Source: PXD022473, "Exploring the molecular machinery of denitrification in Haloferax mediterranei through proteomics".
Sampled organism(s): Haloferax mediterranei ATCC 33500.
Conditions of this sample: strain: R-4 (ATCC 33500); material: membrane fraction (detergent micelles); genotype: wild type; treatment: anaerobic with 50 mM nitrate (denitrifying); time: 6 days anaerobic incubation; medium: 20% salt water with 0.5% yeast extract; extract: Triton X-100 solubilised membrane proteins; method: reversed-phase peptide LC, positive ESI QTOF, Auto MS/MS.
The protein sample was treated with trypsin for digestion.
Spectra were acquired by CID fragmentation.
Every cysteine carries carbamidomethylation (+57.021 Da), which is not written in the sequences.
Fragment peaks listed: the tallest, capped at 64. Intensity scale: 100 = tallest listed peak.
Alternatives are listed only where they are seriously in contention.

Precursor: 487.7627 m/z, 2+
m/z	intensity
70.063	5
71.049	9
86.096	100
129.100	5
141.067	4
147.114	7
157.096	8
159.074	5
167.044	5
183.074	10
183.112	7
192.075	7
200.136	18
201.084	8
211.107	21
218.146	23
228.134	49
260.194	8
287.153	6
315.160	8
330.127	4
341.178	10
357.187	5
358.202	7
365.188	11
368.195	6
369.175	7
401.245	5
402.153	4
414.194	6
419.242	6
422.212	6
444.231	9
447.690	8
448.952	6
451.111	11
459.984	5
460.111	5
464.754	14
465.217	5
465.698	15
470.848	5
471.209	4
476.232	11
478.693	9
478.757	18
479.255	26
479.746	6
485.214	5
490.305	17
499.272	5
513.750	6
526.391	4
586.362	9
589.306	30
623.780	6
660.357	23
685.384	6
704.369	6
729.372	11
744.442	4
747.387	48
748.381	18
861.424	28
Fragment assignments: {"147.11": "y1+", "218.15": "y2+", "476.23": "y4+", "660.36": "y6+", "747.39": "y7+", "861.42": "y8+", "228.13": "b2+", "315.16": "b3+", "729.37": "y7-H2O+", "365.19": "y7-H2O++", "422.21": "y8-H2O++", "211.11": "b2-NH3+", "368.20": "b4-H2O+", "369.18": "b4-NH3+", "200.14": "a2+", "478.76": "precursor-H2O++", "479.26": "precursor-NH3++", "141.07": "internal SA-H2O", "159.07": "internal SA", "183.07": "internal EA-H2O", "201.08": "internal EA", "330.13": "internal EEA", "86.10": "imm(L/I)"}
First choice: LNSAIEEAK [99%]
Modifications: none
Monoisotopic mass: 973.5080 Da
Mass error: +2.9 ppm
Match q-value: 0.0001
Species: Haloferax mediterranei
Order taken from the database: A4-I5